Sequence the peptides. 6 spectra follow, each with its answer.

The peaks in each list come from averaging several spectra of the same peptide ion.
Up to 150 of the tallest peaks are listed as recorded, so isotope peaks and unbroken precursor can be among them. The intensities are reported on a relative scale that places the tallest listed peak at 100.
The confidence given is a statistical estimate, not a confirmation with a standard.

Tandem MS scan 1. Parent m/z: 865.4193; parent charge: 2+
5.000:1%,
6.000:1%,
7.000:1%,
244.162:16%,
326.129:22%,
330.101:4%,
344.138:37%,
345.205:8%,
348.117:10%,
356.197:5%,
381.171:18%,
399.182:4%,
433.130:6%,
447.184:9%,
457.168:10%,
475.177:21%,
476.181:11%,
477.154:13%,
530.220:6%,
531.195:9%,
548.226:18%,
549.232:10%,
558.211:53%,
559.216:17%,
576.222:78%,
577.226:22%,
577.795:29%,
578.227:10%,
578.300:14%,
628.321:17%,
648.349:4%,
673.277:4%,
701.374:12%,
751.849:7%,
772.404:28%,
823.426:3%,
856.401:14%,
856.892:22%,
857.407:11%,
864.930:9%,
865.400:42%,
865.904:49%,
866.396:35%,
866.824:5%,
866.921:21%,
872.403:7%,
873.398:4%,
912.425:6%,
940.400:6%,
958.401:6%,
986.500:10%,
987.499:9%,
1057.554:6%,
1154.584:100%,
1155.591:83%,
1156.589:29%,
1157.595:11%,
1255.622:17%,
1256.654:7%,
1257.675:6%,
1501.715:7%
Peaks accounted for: [(244.162, "y2 +PK"), (345.205, "y3 +T"), (701.374, "y6 +ENL"), (772.404, "y7 +A"), (986.500, "y9 +DV"), (1057.554, "y10 +A"), (1154.584, "y11 +P"), (577.795, "y11^2"), (1255.622, "y12 +T"), (628.321, "y12^2"), (1501.715, "y14 +DM"), (344.138, "b3 +EVD"), (475.177, "b4 +M"), (576.222, "b5 +T"), (673.277, "b6 +P"), (958.401, "b9 +ADV"), (326.129, "b3-18"), (457.168, "b4-18"), (558.211, "b5-18"), (940.400, "b9-18"), (447.184, "a4"), (548.226, "a5"), (856.401, "precursor-18^2"), (856.892, "precursor-17^2"), (865.400, "precursor^2"), (330.101, "internal DMT-18"), (348.117, "internal DMT"), (476.181, "b4 13C"), (549.232, "a5 13C"), (559.216, "b5-18 13C"), (577.226, "b5 13C"), (578.227, "b5 13C2"), (578.300, "y11^2 13C"), (857.407, "precursor-17^2 13C"), (865.904, "precursor^2 13C"), (866.396, "precursor^2 13C2"), (987.499, "y9 13C"), (1155.591, "y11 13C"), (1156.589, "y11 13C2"), (1157.595, "y11 13C3")]
Sequences that fit:
  EVDMTPADVAENLTPK, 99%
Elemental formula: C73H120N18O28S | Share of listed intensity explained: 87% | Residues whose order the peaks leave open: E1-V2, D8-V9, E11-L13, P15-K16

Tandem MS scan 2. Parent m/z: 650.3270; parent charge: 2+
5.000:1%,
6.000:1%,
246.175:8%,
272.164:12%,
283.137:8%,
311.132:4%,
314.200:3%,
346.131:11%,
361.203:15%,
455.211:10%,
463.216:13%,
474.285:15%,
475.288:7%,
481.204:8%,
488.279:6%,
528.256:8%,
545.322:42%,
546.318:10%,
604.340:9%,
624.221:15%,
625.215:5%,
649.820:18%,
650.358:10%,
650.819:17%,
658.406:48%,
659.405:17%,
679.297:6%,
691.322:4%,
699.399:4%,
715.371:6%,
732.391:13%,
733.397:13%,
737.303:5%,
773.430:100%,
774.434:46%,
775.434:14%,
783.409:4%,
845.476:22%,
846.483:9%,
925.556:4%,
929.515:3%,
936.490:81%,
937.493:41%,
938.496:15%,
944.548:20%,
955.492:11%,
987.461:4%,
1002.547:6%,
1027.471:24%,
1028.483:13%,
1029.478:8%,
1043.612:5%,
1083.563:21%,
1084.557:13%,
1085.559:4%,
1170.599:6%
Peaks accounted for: [(246.175, "y2 +VK"), (361.203, "y3 +D"), (474.285, "y4 +L"), (545.322, "y5 +A"), (658.406, "y6 +L"), (773.430, "y7 +D"), (936.490, "y8 +Y"), (1083.563, "y9 +F"), (1170.599, "y10 +S"), (346.131, "b3-18"), (624.221, "b5-18"), (737.303, "b6-18"), (283.137, "internal FY-28"), (311.132, "internal FY"), (463.216, "internal YDLA"), (475.288, "y4 13C"), (546.318, "y5 13C"), (625.215, "b5-18 13C"), (659.405, "y6 13C"), (774.434, "y7 13C"), (775.434, "y7 13C2"), (937.493, "y8 13C"), (938.496, "y8 13C2"), (1084.557, "y9 13C"), (1085.559, "y9 13C2")]
Sequences that fit:
  ESFYDLALDVK, 99%
Elemental formula: C60H90N12O20 | Share of listed intensity explained: 67% | Residues whose order the peaks leave open: V10-K11

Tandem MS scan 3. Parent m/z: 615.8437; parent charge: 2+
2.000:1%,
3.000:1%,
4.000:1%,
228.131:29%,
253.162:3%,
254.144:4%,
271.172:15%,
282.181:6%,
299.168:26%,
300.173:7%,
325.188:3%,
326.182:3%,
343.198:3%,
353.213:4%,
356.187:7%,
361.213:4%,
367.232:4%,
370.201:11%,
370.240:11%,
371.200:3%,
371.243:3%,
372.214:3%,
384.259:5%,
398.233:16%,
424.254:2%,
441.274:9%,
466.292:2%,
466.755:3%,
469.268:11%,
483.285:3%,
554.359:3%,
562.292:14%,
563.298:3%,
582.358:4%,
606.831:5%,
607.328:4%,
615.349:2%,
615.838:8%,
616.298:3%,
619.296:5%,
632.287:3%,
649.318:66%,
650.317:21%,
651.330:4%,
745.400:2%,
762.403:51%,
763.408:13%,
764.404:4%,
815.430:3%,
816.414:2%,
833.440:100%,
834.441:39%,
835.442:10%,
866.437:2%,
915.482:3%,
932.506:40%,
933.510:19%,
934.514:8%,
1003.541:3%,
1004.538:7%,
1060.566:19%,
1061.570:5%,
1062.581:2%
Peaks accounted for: [(361.213, "y3 +SVR"), (562.292, "y5 +SN"), (649.318, "y6 +S"), (762.403, "y7 +I"), (833.440, "y8 +A"), (932.506, "y9 +V"), (466.755, "y9^2"), (1003.541, "y10 +A"), (1060.566, "y11 +G"), (228.131, "b3 +GLG"), (299.168, "b4 +A"), (398.233, "b5 +V"), (469.268, "b6 +A"), (582.358, "b7 +I"), (632.287, "y6-17"), (815.430, "y8-18"), (816.414, "y8-17"), (915.482, "y9-17"), (271.172, "a4"), (370.240, "a5"), (441.274, "a6"), (554.359, "a7"), (606.831, "precursor-18^2"), (615.838, "precursor^2"), (300.173, "b4 13C"), (371.243, "a5 13C"), (563.298, "y5 13C"), (607.328, "precursor-18^2 13C"), (650.317, "y6 13C"), (651.330, "y6 13C2"), (763.408, "y7 13C"), (764.404, "y7 13C2"), (834.441, "y8 13C"), (835.442, "y8 13C2"), (933.510, "y9 13C"), (934.514, "y9 13C2"), (1061.570, "y11 13C"), (1062.581, "y11 13C2")]
Sequences that fit:
  GLGAVAISSNSVR, 99%
Elemental formula: C51H91N17O18 | Share of listed intensity explained: 87% | Residues whose order the peaks leave open: G1-L2, S9-N10, S11-R13

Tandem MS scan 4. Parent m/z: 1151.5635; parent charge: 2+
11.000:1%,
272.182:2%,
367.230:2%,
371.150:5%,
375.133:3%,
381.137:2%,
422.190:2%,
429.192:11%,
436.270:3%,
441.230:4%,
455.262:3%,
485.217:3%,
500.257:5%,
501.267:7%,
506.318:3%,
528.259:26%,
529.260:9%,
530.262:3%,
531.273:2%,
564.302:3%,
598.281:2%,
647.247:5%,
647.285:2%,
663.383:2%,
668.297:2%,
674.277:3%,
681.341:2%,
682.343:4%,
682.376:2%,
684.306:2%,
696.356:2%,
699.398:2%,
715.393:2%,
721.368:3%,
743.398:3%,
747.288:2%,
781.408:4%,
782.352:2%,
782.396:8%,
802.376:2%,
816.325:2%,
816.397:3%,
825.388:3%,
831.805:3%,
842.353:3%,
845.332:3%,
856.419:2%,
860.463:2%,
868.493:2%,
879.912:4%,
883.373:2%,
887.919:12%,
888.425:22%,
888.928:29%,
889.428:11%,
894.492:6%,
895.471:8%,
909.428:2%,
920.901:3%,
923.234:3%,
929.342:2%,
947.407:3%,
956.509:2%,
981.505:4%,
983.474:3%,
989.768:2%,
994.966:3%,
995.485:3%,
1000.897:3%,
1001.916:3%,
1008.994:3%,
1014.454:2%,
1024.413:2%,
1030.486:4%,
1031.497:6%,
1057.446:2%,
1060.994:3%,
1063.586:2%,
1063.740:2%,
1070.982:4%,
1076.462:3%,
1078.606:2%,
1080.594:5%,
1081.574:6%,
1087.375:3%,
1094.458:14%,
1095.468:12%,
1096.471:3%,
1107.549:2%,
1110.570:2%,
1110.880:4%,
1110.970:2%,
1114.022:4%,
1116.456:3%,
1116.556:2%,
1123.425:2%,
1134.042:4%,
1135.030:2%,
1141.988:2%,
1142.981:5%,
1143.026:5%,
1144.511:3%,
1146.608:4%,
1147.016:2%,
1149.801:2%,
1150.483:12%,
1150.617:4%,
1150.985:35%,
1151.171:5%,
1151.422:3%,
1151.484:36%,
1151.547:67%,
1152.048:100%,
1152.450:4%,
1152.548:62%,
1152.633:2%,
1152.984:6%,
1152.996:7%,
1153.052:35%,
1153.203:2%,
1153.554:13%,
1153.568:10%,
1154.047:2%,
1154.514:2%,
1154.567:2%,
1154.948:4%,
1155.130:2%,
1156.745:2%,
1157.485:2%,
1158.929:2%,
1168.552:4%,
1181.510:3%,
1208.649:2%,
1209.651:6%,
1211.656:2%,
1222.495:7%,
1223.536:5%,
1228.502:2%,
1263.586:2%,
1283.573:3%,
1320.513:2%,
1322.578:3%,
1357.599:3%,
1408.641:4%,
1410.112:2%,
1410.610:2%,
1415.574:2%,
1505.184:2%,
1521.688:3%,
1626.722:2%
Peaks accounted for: [(1094.458, "y10"), (1222.495, "y11 +Q"), (1408.641, "y13 +SV"), (1521.688, "y14 +L"), (887.919, "y17^2 +PGV"), (994.966, "y19^2 +DV"), (1030.486, "y20^2 +A"), (429.192, "b4"), (528.259, "b5 +V"), (682.343, "b7 +PG"), (781.408, "b8 +V"), (894.492, "b9 +L"), (981.505, "b10 +S"), (1080.594, "b11 +V"), (1208.649, "b12 +Q"), (1076.462, "y10-18"), (802.376, "y15-17^2"), (1143.026, "precursor-17^2"), (1151.547, "precursor^2"), (367.230, "internal PGVL"), (529.260, "b5 13C"), (530.262, "b5 13C2"), (531.273, "b5 13C3"), (888.425, "y17^2 13C"), (888.928, "y17^2 13C2"), (889.428, "y17^2 13C3"), (995.485, "y19^2 13C"), (1095.468, "y10 13C"), (1096.471, "y10 13C2"), (1152.048, "precursor^2 13C"), (1152.548, "precursor^2 13C2")]
Sequences that fit:
  ELADVPGVLSVQPDTNFGSDNK, 85%
Elemental formula: C99H156N26O37 | Share of listed intensity explained: 48% | Residues whose order the peaks leave open: E1-L2, P6-G7, P13-K22

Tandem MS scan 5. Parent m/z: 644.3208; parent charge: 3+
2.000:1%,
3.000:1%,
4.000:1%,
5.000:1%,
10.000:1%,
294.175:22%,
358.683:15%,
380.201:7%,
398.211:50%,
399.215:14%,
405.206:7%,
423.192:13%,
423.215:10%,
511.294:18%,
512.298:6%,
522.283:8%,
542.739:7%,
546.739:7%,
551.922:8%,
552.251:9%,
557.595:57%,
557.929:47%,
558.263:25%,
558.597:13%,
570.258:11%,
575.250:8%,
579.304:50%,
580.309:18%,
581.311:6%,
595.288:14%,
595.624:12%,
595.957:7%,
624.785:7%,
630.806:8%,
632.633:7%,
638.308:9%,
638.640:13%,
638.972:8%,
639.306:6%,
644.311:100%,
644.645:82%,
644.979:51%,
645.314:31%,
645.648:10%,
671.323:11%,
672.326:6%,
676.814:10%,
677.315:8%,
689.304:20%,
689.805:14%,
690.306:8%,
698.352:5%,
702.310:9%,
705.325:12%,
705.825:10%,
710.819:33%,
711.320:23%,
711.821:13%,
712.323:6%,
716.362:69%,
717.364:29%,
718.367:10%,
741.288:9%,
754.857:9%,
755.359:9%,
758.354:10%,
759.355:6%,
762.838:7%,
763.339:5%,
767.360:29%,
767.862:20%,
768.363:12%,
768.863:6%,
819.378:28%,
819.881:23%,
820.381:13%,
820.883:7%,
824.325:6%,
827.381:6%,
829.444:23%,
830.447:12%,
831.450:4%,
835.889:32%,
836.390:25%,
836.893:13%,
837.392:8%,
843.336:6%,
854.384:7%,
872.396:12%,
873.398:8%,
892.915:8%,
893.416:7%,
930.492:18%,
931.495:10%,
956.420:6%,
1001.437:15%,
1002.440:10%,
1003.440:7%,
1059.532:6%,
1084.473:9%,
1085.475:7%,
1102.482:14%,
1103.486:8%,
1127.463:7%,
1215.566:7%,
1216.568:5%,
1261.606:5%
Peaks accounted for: [(294.175, "y2 +FK"), (423.215, "y3 +E"), (522.283, "y4 +V"), (579.304, "y5 +G"), (716.362, "y6 +H"), (358.683, "y6^2"), (829.444, "y7 +I"), (930.492, "y8 +T"), (1059.532, "y9 +E"), (630.806, "y11^2 +SN"), (710.819, "y12^2 +C(cam)"), (767.360, "y13^2 +I"), (835.889, "y14^2 +H"), (557.595, "y14^3"), (595.288, "y15^3 +L"), (398.211, "b3 +FLH"), (511.294, "b4 +I"), (671.323, "b5 +C(cam)"), (758.354, "b6 +S"), (872.396, "b7 +N"), (1001.437, "b8 +E"), (1102.482, "b9 +T"), (1215.566, "b10 +I"), (676.814, "b11^2 +H"), (705.325, "b12^2 +G"), (754.857, "b13^2 +V"), (819.378, "b14^2 +E"), (892.915, "b15^2 +F"), (405.206, "y3-18"), (698.352, "y6-18"), (702.310, "y12-17^2"), (827.381, "y14-17^2"), (380.201, "b3-18"), (854.384, "b7-18"), (1084.473, "b9-18"), (542.739, "b9-18^2"), (638.308, "precursor-18^3"), (638.640, "precursor-17^3"), (644.311, "precursor^3"), (423.192, "internal HGVE"), (399.215, "b3 13C"), (512.298, "b4 13C"), (557.929, "y14^3 13C"), (558.263, "y14^3 13C2"), (558.597, "y14^3 13C3"), (580.309, "y5 13C"), (581.311, "y5 13C2"), (595.624, "y15^3 13C"), (595.957, "y15^3 13C2"), (638.972, "precursor-17^3 13C"), (639.306, "precursor-17^3 13C2"), (644.645, "precursor^3 13C"), (644.979, "precursor^3 13C2"), (645.314, "precursor^3 13C3"), (672.326, "b5 13C"), (677.315, "b11^2 13C"), (705.825, "b12^2 13C"), (711.320, "y12^2 13C"), (711.821, "y12^2 13C2"), (712.323, "y12^2 13C3"), (717.364, "y6 13C"), (718.367, "y6 13C2"), (755.359, "b13^2 13C"), (759.355, "b6 13C"), (767.862, "y13^2 13C"), (768.363, "y13^2 13C2"), (768.863, "y13^2 13C3"), (819.881, "b14^2 13C"), (820.381, "b14^2 13C2"), (820.883, "b14^2 13C3"), (830.447, "y7 13C"), (831.450, "y7 13C2"), (836.390, "y14^2 13C"), (836.893, "y14^2 13C2"), (837.392, "y14^2 13C3"), (873.398, "b7 13C"), (893.416, "b15^2 13C"), (931.495, "y8 13C"), (1002.440, "b8 13C"), (1003.440, "b8 13C2"), (1085.475, "b9-18 13C"), (1103.486, "b9 13C"), (1216.568, "b10 13C")]
Sequences that fit:
  FLHIC(cam)SNETIHGVEFK, 99%
Elemental formula: C87H131N23O25S | Share of listed intensity explained: 90% | Residues whose order the peaks leave open: none

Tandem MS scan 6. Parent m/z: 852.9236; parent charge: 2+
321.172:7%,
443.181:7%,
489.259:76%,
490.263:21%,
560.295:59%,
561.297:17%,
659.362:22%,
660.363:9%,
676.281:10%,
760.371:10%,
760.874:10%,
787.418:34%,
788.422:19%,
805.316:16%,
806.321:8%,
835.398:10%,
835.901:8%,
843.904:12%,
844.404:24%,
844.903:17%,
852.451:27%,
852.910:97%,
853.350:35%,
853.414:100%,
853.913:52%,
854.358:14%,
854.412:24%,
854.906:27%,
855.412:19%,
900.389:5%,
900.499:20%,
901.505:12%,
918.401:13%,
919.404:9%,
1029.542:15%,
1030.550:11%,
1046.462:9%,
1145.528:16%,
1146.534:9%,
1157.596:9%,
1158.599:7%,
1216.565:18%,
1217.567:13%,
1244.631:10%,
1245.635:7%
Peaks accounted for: [(321.172, "y3 +SSK"), (489.259, "y5 +PA"), (560.295, "y6 +A"), (659.362, "y7 +V"), (787.418, "y8 +Q"), (900.499, "y9 +I"), (1029.542, "y10 +E"), (1157.596, "y11 +Q"), (1244.631, "y12 +S"), (760.371, "y15^2 +SST"), (676.281, "b7"), (805.316, "b8 +E"), (918.401, "b9 +I"), (1046.462, "b10 +Q"), (1145.528, "b11 +V"), (1216.565, "b12 +A"), (443.181, "b5-18"), (900.389, "b9-18"), (843.904, "precursor-18^2"), (844.404, "precursor-17^2"), (852.910, "precursor^2"), (490.263, "y5 13C"), (561.297, "y6 13C"), (660.363, "y7 13C"), (760.874, "y15^2 13C"), (788.422, "y8 13C"), (806.321, "b8 13C"), (844.903, "precursor-17^2 13C"), (853.414, "precursor^2 13C"), (853.913, "precursor^2 13C2"), (854.412, "precursor^2 13C3"), (901.505, "y9 13C"), (919.404, "b9 13C"), (1030.550, "y10 13C"), (1146.534, "b11 13C"), (1158.599, "y11 13C"), (1217.567, "b12 13C"), (1245.635, "y12 13C")]
Sequences that fit:
  GQSSTSQEIQVAPASSK, 99%
Elemental formula: C69H117N21O29 | Share of listed intensity explained: 86% | Residues whose order the peaks leave open: G1-Q2, S3-T5, P13-A14, S15-K17

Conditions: Sample organism: Zea mays. Fragment ions were generated by CID.